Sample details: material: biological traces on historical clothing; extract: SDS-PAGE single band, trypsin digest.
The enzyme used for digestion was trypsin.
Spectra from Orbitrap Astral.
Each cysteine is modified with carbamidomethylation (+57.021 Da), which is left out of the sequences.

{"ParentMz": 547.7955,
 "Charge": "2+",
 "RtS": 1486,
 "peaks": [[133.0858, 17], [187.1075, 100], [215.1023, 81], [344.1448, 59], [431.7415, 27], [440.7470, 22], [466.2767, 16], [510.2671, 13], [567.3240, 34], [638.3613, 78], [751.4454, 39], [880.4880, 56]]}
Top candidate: DVEIATYRK (firm)
Mods: none; Elemental formula: C48H79N13O16; Calculated mass: 1093.5768 Da; Bond coverage: 5 of 8; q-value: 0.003; Specificity: one end was not made by the enzyme; Order taken from the database: D1-V2, Y7-K9
Explained peaks:
- y3, 466.2767
- y4, 567.3240
- y5, 638.3613
- y6, 751.4454
- y7, 880.4880
- y7^2+, 440.7470
- b2, 215.1023
- b3, 344.1448
- y7-18^2+, 431.7415
- a2, 187.1075